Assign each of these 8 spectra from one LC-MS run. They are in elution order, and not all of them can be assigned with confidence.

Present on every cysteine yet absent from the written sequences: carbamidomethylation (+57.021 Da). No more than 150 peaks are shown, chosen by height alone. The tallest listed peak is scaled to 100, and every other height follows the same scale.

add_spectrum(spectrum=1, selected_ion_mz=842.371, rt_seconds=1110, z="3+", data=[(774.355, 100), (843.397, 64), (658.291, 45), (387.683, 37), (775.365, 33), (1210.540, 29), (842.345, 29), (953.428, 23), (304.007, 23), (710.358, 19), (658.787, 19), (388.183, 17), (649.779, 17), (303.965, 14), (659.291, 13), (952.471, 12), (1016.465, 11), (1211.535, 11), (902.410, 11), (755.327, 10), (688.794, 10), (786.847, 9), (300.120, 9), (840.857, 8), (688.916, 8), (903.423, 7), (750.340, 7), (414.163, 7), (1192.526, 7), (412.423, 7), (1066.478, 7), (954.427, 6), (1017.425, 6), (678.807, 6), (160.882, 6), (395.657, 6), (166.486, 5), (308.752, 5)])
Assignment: GDAGP(+15.99)AGPKGEP(+15.99)GSP(+15.99)GENGAP(+15.99)GQM(+15.99)GPR
Probability correct: 0.20
Competing matches: GDAGPAGP(+15.99)KGEP(+15.99)GSP(+15.99)GENGAP(+15.99)GQM(+15.99)GPR 0.10
Identified fragments (top candidate):
m/z 300.120: internal GEP(+15.99)
m/z 387.683: y7^2
m/z 388.183: y7^2 M+1
m/z 414.163: b5
m/z 649.779: y13-17^2
m/z 658.291: y13^2
m/z 658.787: y13^2 M+1
m/z 659.291: y13^2 M+2
m/z 710.358: y7-64
m/z 750.340: b9-17
m/z 755.327: b17^2
m/z 774.355: y7
m/z 786.847: y16^2
m/z 902.410: y9
m/z 953.428: b11
m/z 954.427: b11 M+1
m/z 1016.465: y10
m/z 1066.478: b12
m/z 1192.526: b14-18
m/z 1210.540: b14
m/z 1211.535: b14 M+1

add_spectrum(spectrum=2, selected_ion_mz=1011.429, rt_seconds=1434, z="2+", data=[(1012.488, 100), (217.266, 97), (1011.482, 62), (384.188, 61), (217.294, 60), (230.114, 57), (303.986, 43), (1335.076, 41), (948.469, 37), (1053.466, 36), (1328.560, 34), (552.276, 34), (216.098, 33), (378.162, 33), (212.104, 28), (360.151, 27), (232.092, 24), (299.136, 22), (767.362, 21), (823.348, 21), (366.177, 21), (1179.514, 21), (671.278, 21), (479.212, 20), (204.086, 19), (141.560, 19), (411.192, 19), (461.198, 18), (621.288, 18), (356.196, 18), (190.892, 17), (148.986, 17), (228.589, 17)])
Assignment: APNTPASGANGDGSMSQTQSGS
Probability correct: 0.90
Calculated mass: 2020.8392 Da
Bonds covered: 7 of 21
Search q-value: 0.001
Residues the ladder does not order: A1-T4, P5-A6, S7-A9, N10-D12, G13-M15, S16-Q17, Q19-S22
Identified fragments:
m/z 216.098: internal ASG
m/z 232.092: y3-18
m/z 356.196: a4
m/z 360.151: y4-18
m/z 366.177: b4-18
m/z 378.162: y4
m/z 384.188: b4
m/z 461.198: y5-18
m/z 479.212: y5
m/z 552.276: b6
m/z 621.288: b7-18
m/z 767.362: b9
m/z 1053.466: b12
m/z 1179.514: b14-18
m/z 1328.560: b15

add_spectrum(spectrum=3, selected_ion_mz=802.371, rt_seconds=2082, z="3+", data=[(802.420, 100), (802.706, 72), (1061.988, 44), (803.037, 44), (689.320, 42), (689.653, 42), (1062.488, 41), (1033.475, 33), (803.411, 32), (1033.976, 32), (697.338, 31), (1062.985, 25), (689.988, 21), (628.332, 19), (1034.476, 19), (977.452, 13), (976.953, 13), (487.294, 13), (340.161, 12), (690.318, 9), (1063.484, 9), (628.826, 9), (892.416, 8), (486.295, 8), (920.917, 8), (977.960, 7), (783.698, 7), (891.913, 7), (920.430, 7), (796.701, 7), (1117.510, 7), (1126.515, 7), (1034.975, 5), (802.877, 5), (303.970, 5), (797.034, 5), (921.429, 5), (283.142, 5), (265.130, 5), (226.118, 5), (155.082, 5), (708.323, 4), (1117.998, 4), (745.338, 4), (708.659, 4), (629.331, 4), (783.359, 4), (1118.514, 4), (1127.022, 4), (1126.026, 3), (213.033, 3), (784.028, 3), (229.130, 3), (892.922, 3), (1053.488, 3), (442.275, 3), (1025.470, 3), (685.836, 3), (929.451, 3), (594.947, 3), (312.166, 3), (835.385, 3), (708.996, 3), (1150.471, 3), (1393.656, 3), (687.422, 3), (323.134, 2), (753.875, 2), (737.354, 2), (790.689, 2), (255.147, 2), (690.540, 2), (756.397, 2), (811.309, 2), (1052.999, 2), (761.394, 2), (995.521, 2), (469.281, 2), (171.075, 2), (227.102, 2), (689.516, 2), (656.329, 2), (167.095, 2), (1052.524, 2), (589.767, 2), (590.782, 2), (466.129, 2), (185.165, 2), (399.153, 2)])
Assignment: GPQGP(+15.99)P(+15.99)GP(+15.99)P(+15.99)GEDGIRGEDGEIGPR
Probability correct: 0.75
Identified fragments:
m/z 155.082: b2
m/z 171.075: internal GP(+15.99)
m/z 226.118: internal PQ
m/z 227.102: internal P(+15.99)P(+15.99)
m/z 255.147: a3
m/z 265.130: b3-18
m/z 283.142: b3
m/z 312.166: y3-17
m/z 323.134: b4-17
m/z 340.161: b4
m/z 442.275: y4
m/z 628.332: y6
m/z 629.331: y6 M+1
m/z 685.836: y13^2
m/z 708.323: y21^3
m/z 708.659: y21^3 M+1
m/z 708.996: y21^3 M+2
m/z 783.359: y23^3
m/z 783.698: y23^3 M+1
m/z 784.028: y23^3 M+2
m/z 796.701: precursor-17^3
m/z 797.034: precursor-17^3 M+1
m/z 835.385: y16^2
m/z 891.913: y17^2
m/z 892.416: y17^2 M+1
m/z 892.922: y17^2 M+2
m/z 920.430: y18^2
m/z 929.451: y9
m/z 976.953: y19^2
m/z 977.452: y19^2 M+1
m/z 977.960: y19^2 M+2
m/z 1033.475: y20^2
m/z 1033.976: y20^2 M+1
m/z 1034.476: y20^2 M+2
m/z 1034.975: y20^2 M+3
m/z 1052.999: y21-18^2
m/z 1053.488: y21-17^2
m/z 1061.988: y21^2
m/z 1062.488: y21^2 M+1
m/z 1062.985: y21^2 M+2
m/z 1063.484: y21^2 M+3
m/z 1117.510: y22-17^2
m/z 1126.026: y22^2
m/z 1150.471: b12

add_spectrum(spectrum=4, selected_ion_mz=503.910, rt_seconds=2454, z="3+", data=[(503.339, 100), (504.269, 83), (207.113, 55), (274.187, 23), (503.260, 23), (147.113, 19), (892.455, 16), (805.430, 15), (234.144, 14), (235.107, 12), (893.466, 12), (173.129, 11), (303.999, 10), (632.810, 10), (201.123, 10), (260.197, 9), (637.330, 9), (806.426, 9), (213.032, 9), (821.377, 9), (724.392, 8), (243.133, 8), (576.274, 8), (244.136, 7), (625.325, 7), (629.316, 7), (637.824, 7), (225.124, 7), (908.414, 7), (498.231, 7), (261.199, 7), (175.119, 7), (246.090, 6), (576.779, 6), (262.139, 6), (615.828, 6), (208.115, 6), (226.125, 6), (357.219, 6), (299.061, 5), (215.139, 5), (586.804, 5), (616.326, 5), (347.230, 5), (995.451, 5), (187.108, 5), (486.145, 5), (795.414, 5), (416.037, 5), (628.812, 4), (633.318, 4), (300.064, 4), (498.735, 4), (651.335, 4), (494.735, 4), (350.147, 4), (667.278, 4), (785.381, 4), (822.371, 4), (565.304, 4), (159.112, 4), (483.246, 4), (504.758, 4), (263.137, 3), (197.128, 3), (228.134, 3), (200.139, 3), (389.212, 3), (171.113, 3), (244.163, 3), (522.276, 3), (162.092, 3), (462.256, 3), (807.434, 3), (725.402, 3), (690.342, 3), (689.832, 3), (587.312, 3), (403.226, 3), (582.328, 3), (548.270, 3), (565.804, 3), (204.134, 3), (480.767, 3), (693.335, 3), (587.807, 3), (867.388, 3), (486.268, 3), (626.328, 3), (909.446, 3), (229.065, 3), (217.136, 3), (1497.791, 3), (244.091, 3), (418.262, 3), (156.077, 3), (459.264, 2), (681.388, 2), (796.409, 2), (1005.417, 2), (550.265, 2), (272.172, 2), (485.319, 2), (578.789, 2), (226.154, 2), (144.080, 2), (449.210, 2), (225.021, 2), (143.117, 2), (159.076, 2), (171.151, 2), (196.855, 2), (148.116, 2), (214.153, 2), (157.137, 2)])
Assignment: MNLGVGAYRDDNGK
Probability correct: 0.90
Calculated mass: 1508.7042 Da
Bonds covered: 7 of 13
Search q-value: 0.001
Residues the ladder does not order: G4-V5, G6-A7, Y8-N12
Identified fragments:
m/z 147.113: y1
m/z 148.116: y1 M+1
m/z 187.108: y2-17
m/z 204.134: y2
m/z 229.065: b2-17
m/z 246.090: b2
m/z 498.231: y9^2
m/z 498.735: y9^2 M+1
m/z 576.274: y11^2
m/z 576.779: y11^2 M+1
m/z 625.325: b7-18
m/z 626.328: b7-18 M+1
m/z 632.810: y12^2
m/z 689.832: y13^2
m/z 867.388: y7
m/z 995.451: y9

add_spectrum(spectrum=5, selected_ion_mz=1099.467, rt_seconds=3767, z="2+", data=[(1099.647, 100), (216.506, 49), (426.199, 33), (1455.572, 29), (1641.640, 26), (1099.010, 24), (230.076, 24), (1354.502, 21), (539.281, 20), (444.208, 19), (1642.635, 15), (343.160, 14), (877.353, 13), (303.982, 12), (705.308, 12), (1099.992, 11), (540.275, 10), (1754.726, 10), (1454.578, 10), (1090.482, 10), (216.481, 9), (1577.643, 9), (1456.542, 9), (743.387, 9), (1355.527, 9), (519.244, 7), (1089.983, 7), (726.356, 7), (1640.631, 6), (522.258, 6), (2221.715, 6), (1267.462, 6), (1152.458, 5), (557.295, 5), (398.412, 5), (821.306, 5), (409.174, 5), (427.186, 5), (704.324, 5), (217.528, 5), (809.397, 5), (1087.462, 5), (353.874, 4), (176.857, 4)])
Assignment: DNLTLWTSDM(+15.99)QGDGEEQN(+0.98)K
Probability correct: 0.75
Competing matches: DNLTLWTSDM(+15.99)QGDGEEQ(+0.98)NK 0.20
Identified fragments (top candidate):
m/z 230.076: b2
m/z 343.160: b3
m/z 426.199: b4-18
m/z 427.186: b4-17
m/z 444.208: b4
m/z 519.244: y4
m/z 539.281: b5-18
m/z 540.275: b5-17
m/z 557.295: b5
m/z 705.308: y6
m/z 726.356: b6-17
m/z 743.387: b6
m/z 821.306: y14^2
m/z 877.353: y8
m/z 1152.458: y10
m/z 1267.462: y11
m/z 1354.502: y12
m/z 1455.572: y13
m/z 1577.643: y14-64
m/z 1641.640: y14
m/z 1642.635: y14 M+1
m/z 1754.726: y15

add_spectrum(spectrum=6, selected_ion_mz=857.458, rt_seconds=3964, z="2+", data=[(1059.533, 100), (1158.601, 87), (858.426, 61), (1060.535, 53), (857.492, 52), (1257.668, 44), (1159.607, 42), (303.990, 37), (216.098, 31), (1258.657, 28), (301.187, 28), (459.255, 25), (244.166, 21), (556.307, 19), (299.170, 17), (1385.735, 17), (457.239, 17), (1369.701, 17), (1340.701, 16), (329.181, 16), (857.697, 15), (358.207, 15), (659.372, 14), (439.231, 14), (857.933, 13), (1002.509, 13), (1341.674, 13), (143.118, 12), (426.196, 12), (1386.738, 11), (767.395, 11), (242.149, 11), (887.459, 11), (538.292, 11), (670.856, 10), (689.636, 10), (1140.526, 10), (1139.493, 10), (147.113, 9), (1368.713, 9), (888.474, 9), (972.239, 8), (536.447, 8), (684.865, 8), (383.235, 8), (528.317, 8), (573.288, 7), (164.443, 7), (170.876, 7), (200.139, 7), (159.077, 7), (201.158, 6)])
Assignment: SAGIQVVGDDLTVTNPK
Probability correct: 0.99
Calculated mass: 1712.8945 Da
Bonds covered: 12 of 16
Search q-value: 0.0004
Residues the ladder does not order: S1-A2, D9-L11, T12-V13
Identified fragments:
m/z 147.113: y1
m/z 159.077: b2
m/z 216.098: b3
m/z 242.149: internal IQ
m/z 244.166: y2
m/z 299.170: internal GIQ
m/z 301.187: a4
m/z 329.181: b4
m/z 358.207: y3
m/z 439.231: b5-18
m/z 457.239: b5
m/z 459.255: y4
m/z 528.317: a6
m/z 538.292: b6-18
m/z 556.307: b6
m/z 659.372: y6
m/z 1002.509: y9
m/z 1059.533: y10
m/z 1060.535: y10 M+1
m/z 1158.601: y11
m/z 1159.607: y11 M+1
m/z 1257.668: y12
m/z 1368.713: y13-17
m/z 1385.735: y13
m/z 1386.738: y13 M+1

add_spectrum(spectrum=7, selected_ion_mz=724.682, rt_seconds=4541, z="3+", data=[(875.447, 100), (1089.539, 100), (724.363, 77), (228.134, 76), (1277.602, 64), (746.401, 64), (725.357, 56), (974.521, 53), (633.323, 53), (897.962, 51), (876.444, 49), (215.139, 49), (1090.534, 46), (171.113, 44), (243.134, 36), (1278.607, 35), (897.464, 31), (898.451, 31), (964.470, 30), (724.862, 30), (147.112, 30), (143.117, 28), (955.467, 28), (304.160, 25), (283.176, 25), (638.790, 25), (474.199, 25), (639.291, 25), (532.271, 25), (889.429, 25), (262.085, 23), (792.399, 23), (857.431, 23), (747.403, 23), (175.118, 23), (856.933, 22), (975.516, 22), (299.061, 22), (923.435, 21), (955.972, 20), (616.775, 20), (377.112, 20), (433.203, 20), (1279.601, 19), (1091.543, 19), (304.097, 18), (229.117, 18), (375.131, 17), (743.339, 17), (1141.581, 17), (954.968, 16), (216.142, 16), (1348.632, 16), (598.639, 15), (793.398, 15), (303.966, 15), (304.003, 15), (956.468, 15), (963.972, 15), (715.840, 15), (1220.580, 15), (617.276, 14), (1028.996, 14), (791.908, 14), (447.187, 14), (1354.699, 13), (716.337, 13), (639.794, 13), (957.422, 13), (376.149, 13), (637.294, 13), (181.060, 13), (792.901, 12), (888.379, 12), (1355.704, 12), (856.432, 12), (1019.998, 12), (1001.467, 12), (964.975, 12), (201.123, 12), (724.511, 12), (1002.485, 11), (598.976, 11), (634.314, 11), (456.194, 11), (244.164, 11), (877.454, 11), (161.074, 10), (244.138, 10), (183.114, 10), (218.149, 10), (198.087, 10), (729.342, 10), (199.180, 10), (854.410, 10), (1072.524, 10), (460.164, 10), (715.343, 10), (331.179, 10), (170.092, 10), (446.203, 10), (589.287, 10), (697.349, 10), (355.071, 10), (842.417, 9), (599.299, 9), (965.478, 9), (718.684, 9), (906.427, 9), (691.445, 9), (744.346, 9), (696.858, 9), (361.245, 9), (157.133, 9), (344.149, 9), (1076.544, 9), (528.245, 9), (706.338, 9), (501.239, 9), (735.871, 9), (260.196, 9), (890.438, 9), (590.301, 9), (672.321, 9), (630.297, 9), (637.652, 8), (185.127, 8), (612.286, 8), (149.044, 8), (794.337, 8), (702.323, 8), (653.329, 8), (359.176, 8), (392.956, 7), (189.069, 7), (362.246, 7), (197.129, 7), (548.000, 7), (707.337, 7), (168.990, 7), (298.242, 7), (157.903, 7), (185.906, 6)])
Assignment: NM(+15.99)DPLNDNVATLLHQSTDR via the M+2 peak
Probability correct: 0.75
Identified fragments:
m/z 175.118: y1
m/z 198.087: b2-64
m/z 262.085: b2
m/z 377.112: b3
m/z 598.639: y16^3
m/z 598.976: y16^3 M+1
m/z 637.294: b6-64
m/z 743.339: y6
m/z 744.346: y6 M+1
m/z 792.399: y14^2
m/z 792.901: y14^2 M+1
m/z 793.398: y14^2 M+2
m/z 856.432: y7
m/z 857.431: y7 M+1
m/z 897.464: y16^2
m/z 897.962: y16^2 M+1
m/z 954.968: y17^2
m/z 955.467: y17^2 M+1
m/z 955.972: y17^2 M+2
m/z 956.468: y17^2 M+3
m/z 1141.581: y10
m/z 1354.699: y12
m/z 1355.704: y12 M+1

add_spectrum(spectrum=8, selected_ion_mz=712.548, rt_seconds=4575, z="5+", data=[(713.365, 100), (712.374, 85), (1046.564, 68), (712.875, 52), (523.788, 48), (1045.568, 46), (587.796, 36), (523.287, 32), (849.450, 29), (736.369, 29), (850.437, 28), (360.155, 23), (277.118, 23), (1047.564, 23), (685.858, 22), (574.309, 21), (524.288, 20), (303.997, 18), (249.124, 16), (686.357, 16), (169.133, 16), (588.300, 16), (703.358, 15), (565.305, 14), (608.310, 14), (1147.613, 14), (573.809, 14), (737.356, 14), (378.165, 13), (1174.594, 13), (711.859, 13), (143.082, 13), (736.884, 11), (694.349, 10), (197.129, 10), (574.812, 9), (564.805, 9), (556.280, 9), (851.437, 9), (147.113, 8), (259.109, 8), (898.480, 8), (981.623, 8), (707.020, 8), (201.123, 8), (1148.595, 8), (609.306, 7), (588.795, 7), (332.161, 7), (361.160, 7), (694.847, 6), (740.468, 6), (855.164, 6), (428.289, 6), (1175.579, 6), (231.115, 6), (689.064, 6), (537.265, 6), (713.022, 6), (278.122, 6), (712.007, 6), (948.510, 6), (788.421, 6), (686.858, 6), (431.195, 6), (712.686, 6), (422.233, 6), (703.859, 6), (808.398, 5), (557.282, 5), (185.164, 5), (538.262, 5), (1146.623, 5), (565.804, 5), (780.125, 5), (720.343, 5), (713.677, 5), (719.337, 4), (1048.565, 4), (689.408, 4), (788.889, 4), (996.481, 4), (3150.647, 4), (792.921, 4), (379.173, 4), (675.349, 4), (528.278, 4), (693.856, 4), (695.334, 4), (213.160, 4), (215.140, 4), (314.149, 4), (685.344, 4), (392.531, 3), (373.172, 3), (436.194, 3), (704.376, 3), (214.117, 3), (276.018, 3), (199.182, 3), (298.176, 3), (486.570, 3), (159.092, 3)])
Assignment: AAADLM(+15.99)AYCEAHAKEDPLLTPVPASENPFREK via the M+1 peak
Probability correct: 0.75
Competing matches: AAADLMAYCEAHAKEDP(+15.99)LLTPVPASENPFREK via the M+1 peak 0.15
Identified fragments (top candidate):
m/z 143.082: b2
m/z 147.113: y1
m/z 214.117: b3
m/z 587.796: y10^2
m/z 588.300: y10^2 M+1
m/z 685.858: y12^2
m/z 686.357: y12^2 M+1
m/z 686.858: y12^2 M+2
m/z 736.369: y13^2
m/z 792.921: y14^2
m/z 849.450: y15^2
m/z 1174.594: y10

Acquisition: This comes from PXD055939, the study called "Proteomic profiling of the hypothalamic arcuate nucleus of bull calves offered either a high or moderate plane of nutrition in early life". Biological source: Bos taurus. Sample details: material: hypothalamic arcuate nucleus. The digest was prepared with trypsin. Note that the data were acquired on Q Exactive HF with HCD fragmentation.